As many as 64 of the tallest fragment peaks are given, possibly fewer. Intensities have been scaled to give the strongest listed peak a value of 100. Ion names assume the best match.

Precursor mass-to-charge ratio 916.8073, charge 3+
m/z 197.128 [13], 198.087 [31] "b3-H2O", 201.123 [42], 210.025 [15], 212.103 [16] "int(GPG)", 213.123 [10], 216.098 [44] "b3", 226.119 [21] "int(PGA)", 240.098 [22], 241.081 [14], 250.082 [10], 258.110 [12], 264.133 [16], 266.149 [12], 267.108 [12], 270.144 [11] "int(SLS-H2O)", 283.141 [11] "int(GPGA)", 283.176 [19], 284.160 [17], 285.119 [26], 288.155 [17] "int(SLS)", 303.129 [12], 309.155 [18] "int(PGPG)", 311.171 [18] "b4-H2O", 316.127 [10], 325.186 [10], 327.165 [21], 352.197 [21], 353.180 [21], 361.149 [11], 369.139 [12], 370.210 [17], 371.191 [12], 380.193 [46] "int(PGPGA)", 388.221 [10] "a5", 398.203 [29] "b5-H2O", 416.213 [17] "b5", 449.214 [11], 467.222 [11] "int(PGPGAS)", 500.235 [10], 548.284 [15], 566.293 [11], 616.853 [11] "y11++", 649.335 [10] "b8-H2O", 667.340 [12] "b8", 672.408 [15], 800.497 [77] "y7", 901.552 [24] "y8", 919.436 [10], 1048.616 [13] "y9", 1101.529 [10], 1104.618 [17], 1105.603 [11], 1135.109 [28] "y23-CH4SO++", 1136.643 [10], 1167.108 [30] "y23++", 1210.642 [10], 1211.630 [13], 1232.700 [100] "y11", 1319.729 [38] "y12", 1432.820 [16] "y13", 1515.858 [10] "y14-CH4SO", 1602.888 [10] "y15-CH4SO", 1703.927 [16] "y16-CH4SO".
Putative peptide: GASLSPGPGASVTSM(+15.99)LSPSFTPTSVIRK
P(correct): 60%
Also possible: GASLSP(+15.99)GPGASVTSMLSPSFTPTSVIRK, probability 15%; GASLSPGP(+15.99)GASVTSMLSPSFTPTSVIRK, probability 15%
The site of the modification is ambiguous.
Neutral mass: 2747.400 Da

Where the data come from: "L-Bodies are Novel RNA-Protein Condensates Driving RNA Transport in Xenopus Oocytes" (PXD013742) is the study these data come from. The sample under study is from Xenopus laevis. Experimental condition: material: oocyte lysate, cross-linked, size-exclusion void-volume fractions; time: stage II oocyte. Proteolysis was carried out with trypsin. Measured on Q Exactive.